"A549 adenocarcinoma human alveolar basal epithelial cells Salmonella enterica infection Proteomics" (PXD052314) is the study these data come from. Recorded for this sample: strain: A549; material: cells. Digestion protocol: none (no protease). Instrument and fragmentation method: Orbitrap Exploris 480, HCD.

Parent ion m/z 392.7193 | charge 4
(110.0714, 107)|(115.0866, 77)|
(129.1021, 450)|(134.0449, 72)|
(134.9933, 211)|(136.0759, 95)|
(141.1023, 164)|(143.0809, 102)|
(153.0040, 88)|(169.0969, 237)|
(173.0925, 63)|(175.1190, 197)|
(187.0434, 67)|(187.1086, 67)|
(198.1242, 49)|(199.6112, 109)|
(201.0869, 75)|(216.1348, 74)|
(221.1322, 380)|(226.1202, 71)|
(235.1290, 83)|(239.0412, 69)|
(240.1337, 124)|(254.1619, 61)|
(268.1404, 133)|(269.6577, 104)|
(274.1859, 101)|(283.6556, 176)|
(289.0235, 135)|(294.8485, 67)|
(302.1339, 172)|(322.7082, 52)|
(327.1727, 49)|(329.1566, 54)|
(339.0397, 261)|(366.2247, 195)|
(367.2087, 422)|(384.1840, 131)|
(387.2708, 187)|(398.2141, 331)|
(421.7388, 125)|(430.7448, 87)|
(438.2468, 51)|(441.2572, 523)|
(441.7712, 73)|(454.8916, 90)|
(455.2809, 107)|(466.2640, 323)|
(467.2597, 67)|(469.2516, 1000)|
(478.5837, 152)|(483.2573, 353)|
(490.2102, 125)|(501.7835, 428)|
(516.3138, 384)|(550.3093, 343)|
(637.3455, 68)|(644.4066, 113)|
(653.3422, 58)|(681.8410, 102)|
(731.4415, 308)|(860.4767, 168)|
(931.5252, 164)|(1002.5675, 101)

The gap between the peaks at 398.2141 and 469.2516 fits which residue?
Gap 71.0375: alanine (A), residue mass 71.0371.

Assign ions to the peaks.
y1 +R 175.1190
y2 +V 274.1859
y3 +I 387.2708
y4 +E 516.3138
y5 +K 644.4066
y5++ 322.7082
y6 +S 731.4415
y6++ 366.2247
y7 +E 860.4767
y7++ 430.7448
y8 +A 931.5252
y8++ 466.2640
y9 +A 1002.5675
y9++ 501.7835
y10++ +P 550.3093
y10+++ 367.2087
b2 +PR 254.1619
b4 +SG 398.2141
b4++ 199.6112
b5 +A 469.2516
b5++ 235.1290
b6++ +P 283.6556
b7 +A 637.3455
y7-H2O++ 421.7388
a5 441.2572
internal AA-CO 115.0866
internal AP-CO 141.1023
internal AA 143.0809
internal AP 169.0969
internal AE-CO 173.0925
internal SK-H2O 198.1242
internal AE 201.0869
internal SK 216.1348
internal GAP 226.1202
internal APA 240.1337

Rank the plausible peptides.
PRSGAPAAESKEIVR
Estimated confidence: near certain

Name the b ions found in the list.
b2, b4, b5, b6 and b7.

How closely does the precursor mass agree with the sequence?
The calculated m/z equals 392.7192; accordingly, the error equals +0.2 ppm.

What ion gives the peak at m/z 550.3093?
m/z: 550.3093 | Ion: y10++ | Description: the last 10 residues (PAAESKEIVR), charge 2+

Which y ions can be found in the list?
y1, y2, y3, y4, y5, y6, y7, y8, y9 and y10.